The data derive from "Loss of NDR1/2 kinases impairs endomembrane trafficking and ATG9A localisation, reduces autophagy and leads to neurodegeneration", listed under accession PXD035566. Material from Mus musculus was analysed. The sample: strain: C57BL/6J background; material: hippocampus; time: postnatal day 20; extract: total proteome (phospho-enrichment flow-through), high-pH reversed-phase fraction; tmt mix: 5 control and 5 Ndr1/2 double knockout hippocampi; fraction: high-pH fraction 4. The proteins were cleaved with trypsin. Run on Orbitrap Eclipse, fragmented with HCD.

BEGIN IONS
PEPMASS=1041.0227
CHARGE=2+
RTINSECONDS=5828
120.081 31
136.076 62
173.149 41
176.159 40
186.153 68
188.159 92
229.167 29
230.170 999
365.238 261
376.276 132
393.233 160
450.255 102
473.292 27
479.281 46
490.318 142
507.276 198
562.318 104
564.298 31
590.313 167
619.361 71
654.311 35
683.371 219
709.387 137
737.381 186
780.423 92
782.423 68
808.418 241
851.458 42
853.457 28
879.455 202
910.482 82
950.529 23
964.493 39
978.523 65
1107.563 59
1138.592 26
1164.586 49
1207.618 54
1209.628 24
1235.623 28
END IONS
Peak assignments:
- 376.276: y1 +K[+229.1629]
- 490.318: y2 +N
- 619.361: y3 +E
- 782.423: y4 +Y
- 853.457: y5 +A
- 910.482: y6 +G
- 1138.592: y8 +VE
- 1209.628: y9 +A
- 393.233: b1 +[+229.1629]-Y
- 450.255: b2 +G
- 507.276: b3 +G
- 654.311: b4 +M[+15.9949]
- 473.292: y2-NH3
- 590.313: b4-CH4SO
- 737.381: b5-CH4SO
- 808.418: b6-CH4SO
- 879.455: b7-CH4SO
- 978.523: b8-CH4SO
- 1107.563: b9-CH4SO
- 1164.586: b10-CH4SO
- 1235.623: b11-CH4SO
- 365.238: a1
- 479.281: a3
- 120.081: imm(F)
- 136.076: imm(Y)
- 230.170: cleaved tag
Sequence: [+229.1629]-YGGM[+15.9949]FAAVEGAYENK[+229.1629]
Conf.: 99%
Molecular formula: C88[13C]8H143N19[15N]2O28S | Mass error: -1.6 ppm | Explained intensity: 78% | Source protein: Dihydropyrimidinase-related protein 1 (Crmp1, Q6P1J1) | Organism: Mus musculus | Order taken from the database: F5-A6, V8-E9